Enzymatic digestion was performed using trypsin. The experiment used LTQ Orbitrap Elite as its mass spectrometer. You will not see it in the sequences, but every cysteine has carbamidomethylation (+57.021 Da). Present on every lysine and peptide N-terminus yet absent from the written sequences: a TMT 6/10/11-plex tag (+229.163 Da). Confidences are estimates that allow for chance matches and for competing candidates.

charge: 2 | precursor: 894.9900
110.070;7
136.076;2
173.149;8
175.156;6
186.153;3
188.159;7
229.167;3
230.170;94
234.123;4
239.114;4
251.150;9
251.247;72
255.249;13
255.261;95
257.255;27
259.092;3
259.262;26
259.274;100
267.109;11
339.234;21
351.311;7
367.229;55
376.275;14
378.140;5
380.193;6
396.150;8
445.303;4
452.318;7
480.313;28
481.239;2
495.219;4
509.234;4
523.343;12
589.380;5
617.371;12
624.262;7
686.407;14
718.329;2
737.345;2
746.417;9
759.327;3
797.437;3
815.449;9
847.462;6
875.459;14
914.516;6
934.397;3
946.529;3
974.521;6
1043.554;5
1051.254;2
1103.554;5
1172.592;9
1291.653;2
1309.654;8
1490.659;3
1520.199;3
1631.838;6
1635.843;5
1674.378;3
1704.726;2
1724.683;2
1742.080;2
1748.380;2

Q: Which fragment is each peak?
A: H immonium at 110.070, Y immonium at 136.076, whole tag at 230.170, a1 at 339.234, b1 at 367.229, y1 at 376.275, int(HEE-H2O) at 378.140, int(LHE) at 380.193, int(HEE) at 396.150, a2 at 452.318, b2 at 480.313, int(HEEV) at 495.219, int(LHEE) at 509.234, y2 at 523.343, a3 at 589.380, b3 at 617.371, y3 at 686.407, b4 at 746.417, y4-H2O at 797.437, y4 at 815.449, a5 at 847.462, b5 at 875.459, y5 at 914.516, a6 at 946.529, b6 at 974.521, y6 at 1043.554, y7 at 1172.592, y8-H2O at 1291.653, y8 at 1309.654

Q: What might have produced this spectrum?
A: HLHEEVEYFK
Estimated probability: 0.99

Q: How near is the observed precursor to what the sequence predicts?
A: The calculated m/z comes out at 894.9879, for an error of +2.4 ppm.

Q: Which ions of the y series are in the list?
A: y1, y2, y3, y4, y5, y6, y7 and y8.

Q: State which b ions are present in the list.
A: b1, b2, b3, b4, b5 and b6.